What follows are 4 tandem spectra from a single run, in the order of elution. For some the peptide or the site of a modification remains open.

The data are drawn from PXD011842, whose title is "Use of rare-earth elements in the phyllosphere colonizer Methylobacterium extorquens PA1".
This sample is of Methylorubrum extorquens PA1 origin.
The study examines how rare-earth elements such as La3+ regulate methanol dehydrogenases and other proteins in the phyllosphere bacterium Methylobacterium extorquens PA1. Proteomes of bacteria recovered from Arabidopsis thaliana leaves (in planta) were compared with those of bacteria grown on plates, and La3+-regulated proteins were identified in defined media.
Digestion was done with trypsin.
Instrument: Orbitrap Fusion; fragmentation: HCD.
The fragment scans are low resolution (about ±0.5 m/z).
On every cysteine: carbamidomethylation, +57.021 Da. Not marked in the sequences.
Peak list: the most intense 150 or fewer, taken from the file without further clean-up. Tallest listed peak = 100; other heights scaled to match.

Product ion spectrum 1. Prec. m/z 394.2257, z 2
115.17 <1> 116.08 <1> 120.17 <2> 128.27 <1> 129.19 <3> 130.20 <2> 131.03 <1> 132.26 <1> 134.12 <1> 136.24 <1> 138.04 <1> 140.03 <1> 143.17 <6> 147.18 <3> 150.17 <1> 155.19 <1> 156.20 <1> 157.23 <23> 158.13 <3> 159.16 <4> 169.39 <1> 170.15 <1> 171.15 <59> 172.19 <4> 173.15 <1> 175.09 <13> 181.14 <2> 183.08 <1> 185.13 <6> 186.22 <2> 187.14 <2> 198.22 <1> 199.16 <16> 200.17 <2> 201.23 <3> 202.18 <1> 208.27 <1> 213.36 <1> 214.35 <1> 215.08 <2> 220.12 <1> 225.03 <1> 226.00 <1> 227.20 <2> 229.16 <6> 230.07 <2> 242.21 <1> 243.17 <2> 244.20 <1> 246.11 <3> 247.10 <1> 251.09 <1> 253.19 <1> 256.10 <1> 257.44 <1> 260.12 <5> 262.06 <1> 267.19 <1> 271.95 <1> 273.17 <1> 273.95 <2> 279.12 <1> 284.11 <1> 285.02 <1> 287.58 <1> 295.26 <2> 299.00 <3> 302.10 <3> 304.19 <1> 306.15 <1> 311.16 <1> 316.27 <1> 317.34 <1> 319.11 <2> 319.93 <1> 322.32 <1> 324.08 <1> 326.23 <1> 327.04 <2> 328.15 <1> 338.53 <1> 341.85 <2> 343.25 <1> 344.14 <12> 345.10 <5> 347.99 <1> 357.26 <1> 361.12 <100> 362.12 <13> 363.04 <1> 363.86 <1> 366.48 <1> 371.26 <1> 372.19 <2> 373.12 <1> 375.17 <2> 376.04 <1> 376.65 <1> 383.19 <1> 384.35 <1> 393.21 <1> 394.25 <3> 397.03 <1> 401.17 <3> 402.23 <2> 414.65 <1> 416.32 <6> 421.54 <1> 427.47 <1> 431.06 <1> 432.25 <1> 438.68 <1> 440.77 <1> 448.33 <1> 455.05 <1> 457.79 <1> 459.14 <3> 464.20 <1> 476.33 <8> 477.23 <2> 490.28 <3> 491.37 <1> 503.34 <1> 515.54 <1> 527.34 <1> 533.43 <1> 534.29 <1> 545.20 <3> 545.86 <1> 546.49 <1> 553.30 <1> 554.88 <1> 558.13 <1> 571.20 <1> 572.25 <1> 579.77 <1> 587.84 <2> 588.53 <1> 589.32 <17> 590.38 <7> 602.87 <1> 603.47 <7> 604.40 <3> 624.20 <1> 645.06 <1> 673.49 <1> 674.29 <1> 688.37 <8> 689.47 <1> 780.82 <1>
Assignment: VAANGTVR
Chance of being right: 0.65
Other candidates: ANVSAVAR - 0.10
Marked peaks (top candidate): 143.17: a2, 157.23: y1-H2O, 171.15: b2, 175.09: y1, 375.17: y3, 376.04: y3 isotope, 688.37: y7, 689.47: y7 isotope

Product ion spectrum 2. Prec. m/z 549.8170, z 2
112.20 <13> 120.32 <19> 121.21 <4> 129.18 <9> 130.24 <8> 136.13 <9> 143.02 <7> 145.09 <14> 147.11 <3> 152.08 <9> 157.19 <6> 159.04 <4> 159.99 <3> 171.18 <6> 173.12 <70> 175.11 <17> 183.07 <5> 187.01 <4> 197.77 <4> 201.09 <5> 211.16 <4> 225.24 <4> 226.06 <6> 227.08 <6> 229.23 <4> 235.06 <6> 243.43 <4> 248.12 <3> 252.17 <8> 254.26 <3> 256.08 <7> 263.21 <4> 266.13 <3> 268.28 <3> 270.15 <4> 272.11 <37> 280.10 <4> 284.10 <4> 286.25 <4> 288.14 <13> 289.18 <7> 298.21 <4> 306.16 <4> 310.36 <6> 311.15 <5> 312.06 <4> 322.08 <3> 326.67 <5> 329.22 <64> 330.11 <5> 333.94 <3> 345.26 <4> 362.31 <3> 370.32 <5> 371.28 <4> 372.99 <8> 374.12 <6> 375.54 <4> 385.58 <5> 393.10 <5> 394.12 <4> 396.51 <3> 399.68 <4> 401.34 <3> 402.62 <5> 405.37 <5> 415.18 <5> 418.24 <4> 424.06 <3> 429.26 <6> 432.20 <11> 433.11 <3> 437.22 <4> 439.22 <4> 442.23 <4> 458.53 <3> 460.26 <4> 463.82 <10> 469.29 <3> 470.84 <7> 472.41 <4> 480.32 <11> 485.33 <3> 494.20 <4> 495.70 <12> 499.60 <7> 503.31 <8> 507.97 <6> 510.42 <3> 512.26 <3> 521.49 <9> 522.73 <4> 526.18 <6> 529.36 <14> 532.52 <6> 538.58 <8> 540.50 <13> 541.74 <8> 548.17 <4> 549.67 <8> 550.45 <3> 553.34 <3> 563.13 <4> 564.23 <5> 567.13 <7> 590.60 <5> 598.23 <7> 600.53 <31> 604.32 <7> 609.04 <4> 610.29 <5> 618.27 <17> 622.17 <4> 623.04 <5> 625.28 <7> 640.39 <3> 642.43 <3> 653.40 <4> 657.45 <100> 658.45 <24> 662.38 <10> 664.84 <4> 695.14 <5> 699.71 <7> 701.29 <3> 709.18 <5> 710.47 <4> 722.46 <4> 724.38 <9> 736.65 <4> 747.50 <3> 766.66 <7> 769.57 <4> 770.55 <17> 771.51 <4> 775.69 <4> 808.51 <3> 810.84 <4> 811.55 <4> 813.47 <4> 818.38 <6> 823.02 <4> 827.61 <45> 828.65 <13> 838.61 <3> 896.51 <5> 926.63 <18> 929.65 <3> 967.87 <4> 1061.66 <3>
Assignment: TAPTKTVAPGR
Chance of being right: 0.90
Formula: C47H83N15O15
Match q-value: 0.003
Residues whose order the peaks leave open: T1-A2, T4-K5, T6-A8, P9-G10
Marked peaks: 145.09: a2, 173.12: b2, 175.11: y1, 252.17: b3-H2O, 270.15: b3, 329.22: y3, 463.82: y9 2+, 600.53: y6, 770.55: b8, 771.51: b8 isotope, 926.63: y9

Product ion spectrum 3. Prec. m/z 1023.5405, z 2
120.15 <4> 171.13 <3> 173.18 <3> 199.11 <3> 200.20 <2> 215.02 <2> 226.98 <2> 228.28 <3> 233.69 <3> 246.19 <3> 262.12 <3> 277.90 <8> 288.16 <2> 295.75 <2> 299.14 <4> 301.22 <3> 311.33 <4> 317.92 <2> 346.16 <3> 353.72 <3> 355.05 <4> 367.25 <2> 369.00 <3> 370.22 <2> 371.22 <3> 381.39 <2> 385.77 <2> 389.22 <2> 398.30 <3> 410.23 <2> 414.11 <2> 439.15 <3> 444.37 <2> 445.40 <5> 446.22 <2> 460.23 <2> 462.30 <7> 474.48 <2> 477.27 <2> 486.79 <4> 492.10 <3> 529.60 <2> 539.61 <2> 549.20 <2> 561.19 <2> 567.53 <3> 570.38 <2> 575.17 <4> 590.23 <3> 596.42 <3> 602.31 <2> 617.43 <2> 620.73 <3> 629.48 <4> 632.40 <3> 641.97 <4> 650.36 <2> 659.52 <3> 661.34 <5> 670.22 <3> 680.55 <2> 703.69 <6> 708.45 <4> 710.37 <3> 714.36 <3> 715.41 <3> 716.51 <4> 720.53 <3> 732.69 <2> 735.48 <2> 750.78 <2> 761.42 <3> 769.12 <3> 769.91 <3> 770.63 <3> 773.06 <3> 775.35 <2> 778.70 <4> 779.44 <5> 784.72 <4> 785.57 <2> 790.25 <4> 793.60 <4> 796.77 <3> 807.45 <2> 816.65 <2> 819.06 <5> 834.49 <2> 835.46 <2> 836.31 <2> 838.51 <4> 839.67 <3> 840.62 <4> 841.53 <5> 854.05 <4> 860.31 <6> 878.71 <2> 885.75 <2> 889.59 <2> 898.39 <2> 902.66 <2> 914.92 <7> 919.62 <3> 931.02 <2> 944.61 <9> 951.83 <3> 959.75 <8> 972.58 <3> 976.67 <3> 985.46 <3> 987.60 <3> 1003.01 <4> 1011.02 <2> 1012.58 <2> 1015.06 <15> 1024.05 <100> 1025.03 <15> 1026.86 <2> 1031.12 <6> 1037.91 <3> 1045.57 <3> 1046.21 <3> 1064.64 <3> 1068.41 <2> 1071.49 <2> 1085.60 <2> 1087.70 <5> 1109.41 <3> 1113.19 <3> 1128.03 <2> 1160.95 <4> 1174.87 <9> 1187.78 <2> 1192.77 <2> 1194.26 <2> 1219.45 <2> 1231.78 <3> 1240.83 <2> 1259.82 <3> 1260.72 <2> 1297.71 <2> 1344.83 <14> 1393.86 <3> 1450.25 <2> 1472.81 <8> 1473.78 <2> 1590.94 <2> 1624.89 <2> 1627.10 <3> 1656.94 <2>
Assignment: no confident match

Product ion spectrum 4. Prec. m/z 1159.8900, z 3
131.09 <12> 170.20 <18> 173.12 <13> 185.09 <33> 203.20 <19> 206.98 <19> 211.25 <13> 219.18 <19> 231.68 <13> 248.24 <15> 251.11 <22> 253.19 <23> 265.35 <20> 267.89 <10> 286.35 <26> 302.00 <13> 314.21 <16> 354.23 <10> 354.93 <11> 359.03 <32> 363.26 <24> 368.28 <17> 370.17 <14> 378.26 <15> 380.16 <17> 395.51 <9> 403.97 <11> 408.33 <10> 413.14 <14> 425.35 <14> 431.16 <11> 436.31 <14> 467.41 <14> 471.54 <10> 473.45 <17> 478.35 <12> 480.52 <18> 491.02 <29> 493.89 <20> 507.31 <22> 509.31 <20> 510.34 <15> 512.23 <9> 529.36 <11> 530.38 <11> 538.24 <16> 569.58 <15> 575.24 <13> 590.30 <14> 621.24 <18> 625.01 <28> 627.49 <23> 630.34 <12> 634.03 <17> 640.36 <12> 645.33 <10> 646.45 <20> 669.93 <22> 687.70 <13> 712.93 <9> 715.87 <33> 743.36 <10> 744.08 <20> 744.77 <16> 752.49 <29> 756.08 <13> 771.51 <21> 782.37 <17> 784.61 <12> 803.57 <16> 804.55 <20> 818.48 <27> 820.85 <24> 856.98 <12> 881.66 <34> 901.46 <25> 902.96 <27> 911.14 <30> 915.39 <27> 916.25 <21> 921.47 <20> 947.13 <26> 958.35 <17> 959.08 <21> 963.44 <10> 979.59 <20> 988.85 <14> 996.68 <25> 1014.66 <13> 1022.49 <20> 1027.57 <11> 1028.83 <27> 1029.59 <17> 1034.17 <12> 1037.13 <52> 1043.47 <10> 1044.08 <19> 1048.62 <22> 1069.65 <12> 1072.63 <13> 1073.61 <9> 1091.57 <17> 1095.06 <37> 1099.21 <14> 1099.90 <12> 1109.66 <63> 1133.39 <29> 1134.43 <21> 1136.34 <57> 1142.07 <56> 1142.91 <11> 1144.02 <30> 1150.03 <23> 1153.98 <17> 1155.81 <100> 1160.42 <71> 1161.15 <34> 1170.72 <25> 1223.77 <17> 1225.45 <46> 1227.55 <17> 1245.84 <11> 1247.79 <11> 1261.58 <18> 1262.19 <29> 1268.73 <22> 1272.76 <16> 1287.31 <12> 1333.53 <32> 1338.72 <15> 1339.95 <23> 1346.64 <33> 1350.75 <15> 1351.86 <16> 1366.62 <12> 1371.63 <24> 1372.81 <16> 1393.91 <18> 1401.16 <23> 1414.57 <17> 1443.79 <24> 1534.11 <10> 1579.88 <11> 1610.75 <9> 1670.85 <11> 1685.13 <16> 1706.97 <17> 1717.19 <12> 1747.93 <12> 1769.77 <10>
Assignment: TEFGAMTGYAYVTPFEPIQQFAFVHGAIGDGR
Chance of being right: 0.30
Marked peaks: 378.26: b3, 645.33: y7, 782.37: y8, 856.98: y16 2+, 881.66: y9, 921.47: y17 2+, 958.35: b9, 1043.47: y19 2+ or b19-H2O 2+, 1144.02: y21 2+, 1225.45: y22 2+ or b22 2+